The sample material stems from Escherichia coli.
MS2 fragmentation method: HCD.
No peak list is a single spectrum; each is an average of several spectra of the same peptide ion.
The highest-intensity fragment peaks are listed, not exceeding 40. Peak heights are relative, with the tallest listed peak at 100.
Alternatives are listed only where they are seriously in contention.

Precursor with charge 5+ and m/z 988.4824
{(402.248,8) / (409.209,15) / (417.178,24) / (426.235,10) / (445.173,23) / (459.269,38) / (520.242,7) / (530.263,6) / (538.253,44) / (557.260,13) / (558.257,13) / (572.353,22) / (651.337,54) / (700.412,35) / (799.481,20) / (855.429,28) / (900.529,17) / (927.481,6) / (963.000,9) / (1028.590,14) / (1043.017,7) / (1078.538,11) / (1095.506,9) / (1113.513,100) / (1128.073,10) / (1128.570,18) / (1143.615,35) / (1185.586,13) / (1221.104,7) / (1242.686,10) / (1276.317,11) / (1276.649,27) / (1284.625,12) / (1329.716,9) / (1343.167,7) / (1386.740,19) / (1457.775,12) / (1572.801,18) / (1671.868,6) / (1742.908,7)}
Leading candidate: ALSLSSAAALADTTTVN(deam)GGTVH(ph)FKGEVVN(deam)AAC(cam)AVDAGSVDQTVQLGQVR [strong, 90%]
Share of listed intensity explained: 36%
Bonds covered: 15 of 48
Stretches of unproven order: A1-C32, Q47-R49
Annotation:
{(402.248,8) = y3 / (409.209,15) = ? / (417.178,24) = ? / (426.235,10) = ? / (445.173,23) = ? / (459.269,38) = y4 / (520.242,7) = ? / (530.263,6) = ? / (538.253,44) = ? / (557.260,13) = ? / (558.257,13) = ? / (572.353,22) = y5 / (651.337,54) = ? / (700.412,35) = y6 / (799.481,20) = y7 / (855.429,28) = ? / (900.529,17) = y8 / (927.481,6) = ? / (963.000,9) = ? / (1028.590,14) = y9 / (1043.017,7) = ? / (1078.538,11) = ? / (1095.506,9) = ? / (1113.513,100) = ? / (1128.073,10) = ? / (1128.570,18) = ? / (1143.615,35) = y10 / (1185.586,13) = ? / (1221.104,7) = ? / (1242.686,10) = y11 / (1276.317,11) = ? / (1276.649,27) = ? / (1284.625,12) = ? / (1329.716,9) = y12 / (1343.167,7) = ? / (1386.740,19) = y13 / (1457.775,12) = y14 / (1572.801,18) = y15 / (1671.868,6) = y16 / (1742.908,7) = y17}